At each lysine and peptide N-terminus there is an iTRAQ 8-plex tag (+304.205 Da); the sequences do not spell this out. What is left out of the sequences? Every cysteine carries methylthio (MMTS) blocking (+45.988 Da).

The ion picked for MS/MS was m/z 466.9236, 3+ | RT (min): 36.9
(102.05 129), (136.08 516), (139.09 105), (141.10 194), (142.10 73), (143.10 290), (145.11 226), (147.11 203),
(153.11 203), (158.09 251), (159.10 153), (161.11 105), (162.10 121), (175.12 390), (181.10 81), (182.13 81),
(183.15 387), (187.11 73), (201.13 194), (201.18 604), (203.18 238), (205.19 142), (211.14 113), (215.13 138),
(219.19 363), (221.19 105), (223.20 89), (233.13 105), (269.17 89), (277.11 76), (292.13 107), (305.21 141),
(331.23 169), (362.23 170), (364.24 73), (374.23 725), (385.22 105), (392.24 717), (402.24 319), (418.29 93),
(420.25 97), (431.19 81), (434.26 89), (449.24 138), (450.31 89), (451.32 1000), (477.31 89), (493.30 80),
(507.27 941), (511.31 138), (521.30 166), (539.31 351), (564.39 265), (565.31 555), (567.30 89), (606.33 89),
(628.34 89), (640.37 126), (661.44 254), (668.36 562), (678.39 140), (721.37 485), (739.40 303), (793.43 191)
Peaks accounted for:
m/z 175.12: y1 +R
m/z 402.24: y3 +QV
m/z 565.31: y4 +Y
m/z 678.39: y5 +L
m/z 392.24: b1 +S
m/z 507.27: b2 +D
m/z 721.37: b4 +VD
m/z 385.22: y3-NH3
m/z 364.24: a1
m/z 136.08: immonium Y
m/z 305.21: whole tag
Candidate: SDVDLYQVR [0.99]
Matched intensity: 29% | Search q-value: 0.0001 | Protein: 26S proteasome non-ATPase regulatory subunit 9 (PSMD9, O00233) | Organism: Homo sapiens

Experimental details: Origin (species): Homo sapiens. The sample: strain: Calu-3; material: cells. enzyme=trypsin. Measurements were performed with TripleTOF 5600 as the instrument.